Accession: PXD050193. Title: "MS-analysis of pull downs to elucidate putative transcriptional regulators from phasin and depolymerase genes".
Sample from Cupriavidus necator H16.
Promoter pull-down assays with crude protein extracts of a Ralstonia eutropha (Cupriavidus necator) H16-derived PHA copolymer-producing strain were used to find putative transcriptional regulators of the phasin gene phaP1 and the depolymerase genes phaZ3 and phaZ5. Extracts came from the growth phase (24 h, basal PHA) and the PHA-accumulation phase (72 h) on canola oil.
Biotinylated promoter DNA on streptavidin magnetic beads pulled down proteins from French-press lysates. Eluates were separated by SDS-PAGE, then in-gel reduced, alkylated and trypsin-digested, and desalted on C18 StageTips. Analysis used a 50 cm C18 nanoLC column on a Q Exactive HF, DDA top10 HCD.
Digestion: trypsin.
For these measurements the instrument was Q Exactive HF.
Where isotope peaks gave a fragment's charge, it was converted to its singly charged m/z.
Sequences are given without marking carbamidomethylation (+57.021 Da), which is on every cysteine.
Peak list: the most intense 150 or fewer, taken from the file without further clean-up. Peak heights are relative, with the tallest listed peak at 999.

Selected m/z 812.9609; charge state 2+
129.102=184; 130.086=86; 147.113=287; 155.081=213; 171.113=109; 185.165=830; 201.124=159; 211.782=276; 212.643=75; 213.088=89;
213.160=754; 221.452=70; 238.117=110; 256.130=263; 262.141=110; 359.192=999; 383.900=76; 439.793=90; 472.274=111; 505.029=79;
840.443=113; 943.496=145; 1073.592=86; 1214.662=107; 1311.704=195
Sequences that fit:
#1 IVTPGTLTDAALLPDK 99%
PTMs: none; Chemical formula: C73H125N17O24; Calculated monoisotopic mass: 1623.9083 Da; Precursor mass error: -0.7 ppm; Intensity explained: 83%; Bonds covered: 8 of 15; Organism: Cupriavidus necator; Neutral mass: 1623.907 Da
Fragment matches: [(147.11, "y1"), (262.14, "y2"), (359.19, "y3"), (472.27, "y4"), (943.50, "y9"), (1214.66, "y12"), (1311.70, "y13"), (213.16, "b2"), (129.10, "y1-H2O"), (130.09, "y1-NH3"), (185.17, "a2"), (155.08, "internal-PG"), (201.12, "internal-VT"), (213.09, "internal-PD"), (238.12, "internal-TPG-H2O"), (256.13, "internal-TPG")]